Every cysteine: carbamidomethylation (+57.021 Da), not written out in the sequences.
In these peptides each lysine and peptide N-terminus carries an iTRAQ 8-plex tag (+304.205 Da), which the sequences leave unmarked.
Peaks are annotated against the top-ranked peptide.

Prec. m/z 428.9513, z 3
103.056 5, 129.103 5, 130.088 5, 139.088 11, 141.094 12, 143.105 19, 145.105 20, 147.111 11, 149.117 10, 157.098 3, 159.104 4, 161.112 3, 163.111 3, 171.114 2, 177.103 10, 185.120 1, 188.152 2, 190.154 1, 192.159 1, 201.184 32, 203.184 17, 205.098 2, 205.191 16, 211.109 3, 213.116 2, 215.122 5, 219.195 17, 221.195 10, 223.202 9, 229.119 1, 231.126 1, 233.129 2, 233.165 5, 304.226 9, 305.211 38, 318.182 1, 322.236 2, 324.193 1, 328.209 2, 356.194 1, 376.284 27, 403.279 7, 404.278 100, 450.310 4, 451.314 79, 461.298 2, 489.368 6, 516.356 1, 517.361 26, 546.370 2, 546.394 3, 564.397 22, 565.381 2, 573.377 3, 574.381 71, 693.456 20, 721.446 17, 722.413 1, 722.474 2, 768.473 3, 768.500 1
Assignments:
y6+ 768.500
b1+ 404.278
b2+ 517.361
a1+ 376.284
a2+ 489.368
whole tag 305.211
Peptide call: VLRLRPAR (55%)

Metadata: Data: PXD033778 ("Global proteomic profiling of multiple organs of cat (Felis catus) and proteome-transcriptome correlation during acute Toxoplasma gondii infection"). Sample species: Felis catus. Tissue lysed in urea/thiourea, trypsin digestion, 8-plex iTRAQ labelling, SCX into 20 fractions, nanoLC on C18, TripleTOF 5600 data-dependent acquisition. Sample conditions: time: 7 days post-infection. The protein sample was treated with trypsin for digestion. Data acquired on TripleTOF 5600.